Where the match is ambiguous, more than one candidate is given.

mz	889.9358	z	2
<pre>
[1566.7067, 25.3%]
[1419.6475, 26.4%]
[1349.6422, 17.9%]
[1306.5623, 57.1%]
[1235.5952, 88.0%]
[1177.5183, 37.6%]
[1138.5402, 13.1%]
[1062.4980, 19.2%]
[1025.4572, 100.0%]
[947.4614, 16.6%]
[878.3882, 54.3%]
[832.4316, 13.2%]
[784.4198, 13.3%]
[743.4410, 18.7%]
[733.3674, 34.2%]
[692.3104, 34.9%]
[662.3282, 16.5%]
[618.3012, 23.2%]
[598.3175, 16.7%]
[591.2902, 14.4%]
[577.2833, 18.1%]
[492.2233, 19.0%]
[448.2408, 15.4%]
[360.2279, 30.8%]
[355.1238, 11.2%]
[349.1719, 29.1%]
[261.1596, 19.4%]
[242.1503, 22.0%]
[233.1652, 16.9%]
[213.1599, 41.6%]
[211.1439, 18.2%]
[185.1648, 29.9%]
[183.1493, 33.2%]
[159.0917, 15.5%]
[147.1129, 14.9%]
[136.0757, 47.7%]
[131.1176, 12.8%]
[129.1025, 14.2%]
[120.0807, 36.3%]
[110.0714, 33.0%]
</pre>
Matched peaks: y4 (492.2233); y5 +V (591.2902); y6 +A (662.3282); y7 +A (733.3674); y8 +V (832.4316); y9 +D (947.4614); y10 +D (1062.4980); y11 +D (1177.5183); y12 +E (1306.5623); y13 +L (1419.6475); y14 +F (1566.7067); b2 +VI (213.1599); b3 +F (360.2279); a2 (185.1648); imm(F) (120.0807)
Peptide call: VIFLEDDDVAAVMEGR (confidence 99%)
Modified residues: none; Monoisotopic mass: 1777.8557 Da; Error: +0.8 ppm; Bond coverage: 11 of 15; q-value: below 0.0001; Species: Scophthalmus maximus; Neutral mass: 1777.857 Da; Order not shown by the fragments: V1-I2, M13-R16
Likely also present: LQGDALSVGGYEQNPIFWDEVSDK (3+, m/z 889.76): y1 (147.1129); b2 (242.1503); y3 (349.1719); y4 (448.2408); y5 (577.2833); b6 (598.3175); y6 (692.3104); b8 (784.4198); y7 (878.3882); y8 (1025.4572); y9 (1138.5402); y10 (1235.5952); y11 (1349.6422)

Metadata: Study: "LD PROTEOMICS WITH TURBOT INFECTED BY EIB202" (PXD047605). Species of origin: Scophthalmus maximus. The sample: material: liver lipid droplets; time: 48 hours post-injection; treatment: PBS injection (control). Protease used: trypsin. The peptide ions were fragmented by HCD; the mass spectrometer was Q Exactive HF.